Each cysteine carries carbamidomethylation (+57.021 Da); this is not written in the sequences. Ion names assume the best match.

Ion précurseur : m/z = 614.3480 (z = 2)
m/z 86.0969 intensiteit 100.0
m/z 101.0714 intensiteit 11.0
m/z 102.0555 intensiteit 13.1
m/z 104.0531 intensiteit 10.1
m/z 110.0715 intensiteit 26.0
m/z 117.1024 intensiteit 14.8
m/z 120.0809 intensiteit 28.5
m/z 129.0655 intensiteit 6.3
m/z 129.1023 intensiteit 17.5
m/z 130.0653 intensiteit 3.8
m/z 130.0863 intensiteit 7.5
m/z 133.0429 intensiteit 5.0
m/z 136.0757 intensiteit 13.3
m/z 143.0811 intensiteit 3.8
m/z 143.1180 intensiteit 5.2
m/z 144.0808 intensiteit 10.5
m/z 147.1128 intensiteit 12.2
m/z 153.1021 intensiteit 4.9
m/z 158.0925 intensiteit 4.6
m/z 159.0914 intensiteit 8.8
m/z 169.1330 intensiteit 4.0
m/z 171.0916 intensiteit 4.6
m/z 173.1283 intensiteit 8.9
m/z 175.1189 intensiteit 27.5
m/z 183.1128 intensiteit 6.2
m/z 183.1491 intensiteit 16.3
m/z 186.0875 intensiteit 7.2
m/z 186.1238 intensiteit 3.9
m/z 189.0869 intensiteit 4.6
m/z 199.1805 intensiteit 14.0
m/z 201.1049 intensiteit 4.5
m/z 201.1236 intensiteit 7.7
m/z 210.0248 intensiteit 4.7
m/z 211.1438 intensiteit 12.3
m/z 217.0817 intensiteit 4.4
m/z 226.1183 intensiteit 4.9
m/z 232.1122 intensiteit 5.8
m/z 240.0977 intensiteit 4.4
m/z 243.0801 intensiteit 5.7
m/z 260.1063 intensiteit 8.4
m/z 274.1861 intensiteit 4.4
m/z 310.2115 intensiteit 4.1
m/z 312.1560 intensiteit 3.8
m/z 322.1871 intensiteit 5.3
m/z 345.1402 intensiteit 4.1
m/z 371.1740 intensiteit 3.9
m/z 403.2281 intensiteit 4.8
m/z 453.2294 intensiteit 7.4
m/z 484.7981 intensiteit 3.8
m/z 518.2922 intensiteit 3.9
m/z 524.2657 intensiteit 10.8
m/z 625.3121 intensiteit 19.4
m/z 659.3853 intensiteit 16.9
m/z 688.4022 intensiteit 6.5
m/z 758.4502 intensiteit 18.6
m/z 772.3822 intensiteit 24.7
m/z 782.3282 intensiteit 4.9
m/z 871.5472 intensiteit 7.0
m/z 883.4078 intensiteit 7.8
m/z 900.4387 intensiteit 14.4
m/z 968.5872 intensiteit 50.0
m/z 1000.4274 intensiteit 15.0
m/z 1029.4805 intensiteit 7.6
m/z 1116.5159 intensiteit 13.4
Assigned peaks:
m/z 175.12: y1
m/z 659.39: y6
m/z 758.45: y7
m/z 968.59: y9
m/z 484.80: y9²⁺
m/z 260.11: b2
m/z 158.09: y1-NH3
m/z 232.11: a2
m/z 310.21: internal PLV
m/z 371.17: internal CPL
m/z 86.10: L/I immonium
m/z 133.04: C(cam) immonium
Suggested sequence: VCPLVNAVLSR
Posterior probability: 99%
Lower-ranked matches: none in contention
Calculated monoisotopic mass: 1226.6805 Da
Matched intensity: 34%
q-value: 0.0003
Stretches of unproven order: V1-C2, P3-L4, N6-S10

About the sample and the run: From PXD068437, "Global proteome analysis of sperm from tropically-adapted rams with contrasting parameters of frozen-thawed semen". The sample originates from Ovis aries. Proteolysis: trypsin. Mass spectrometer: Q Exactive Plus.